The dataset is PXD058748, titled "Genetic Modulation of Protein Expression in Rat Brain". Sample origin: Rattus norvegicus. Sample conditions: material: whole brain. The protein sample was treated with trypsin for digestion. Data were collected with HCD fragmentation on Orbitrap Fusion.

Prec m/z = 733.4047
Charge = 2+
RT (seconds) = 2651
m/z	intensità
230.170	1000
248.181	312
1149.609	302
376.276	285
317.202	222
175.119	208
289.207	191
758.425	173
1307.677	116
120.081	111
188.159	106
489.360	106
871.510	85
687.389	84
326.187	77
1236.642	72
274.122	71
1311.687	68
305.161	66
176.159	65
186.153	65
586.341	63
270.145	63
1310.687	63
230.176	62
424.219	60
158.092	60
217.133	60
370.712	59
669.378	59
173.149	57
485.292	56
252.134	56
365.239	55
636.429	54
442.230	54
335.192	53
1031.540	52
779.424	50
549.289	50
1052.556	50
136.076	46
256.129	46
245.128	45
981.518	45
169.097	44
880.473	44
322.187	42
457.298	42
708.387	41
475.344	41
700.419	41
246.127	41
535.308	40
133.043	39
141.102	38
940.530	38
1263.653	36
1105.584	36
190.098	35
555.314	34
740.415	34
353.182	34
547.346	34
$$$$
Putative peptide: [TMT6plex]-SPATTALC[Carbamidomethyl]LFR
Conf.: 99%
Theoretical neutral mass: 1464.7962 Da
Error: -0.9 ppm
Matched intensity: 57%
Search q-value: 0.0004
Order not shown by the fragments: none
Peak labels: 120.08 -> imm. F, 133.04 -> imm. C(cam), 158.09 -> y1-NH3, 175.12 -> y1, 230.17 -> whole tag, 252.13 -> int(PAT-H2O), 270.15 -> int(PAT), 289.21 -> a1, 305.16 -> y2-NH3, 317.20 -> b1, 322.19 -> y2, 442.23 -> int(PATTA), 457.30 -> a3, 485.29 -> b3, 555.31 -> int(PATTAL), 586.34 -> b4, 669.38 -> b5-H2O, 687.39 -> b5, 708.39 -> y5, 740.42 -> b6-H2O, 758.43 -> b6, 779.42 -> y6, 871.51 -> b7, 880.47 -> y7, 981.52 -> y8, 1031.54 -> b8, 1052.56 -> y9, 1149.61 -> y10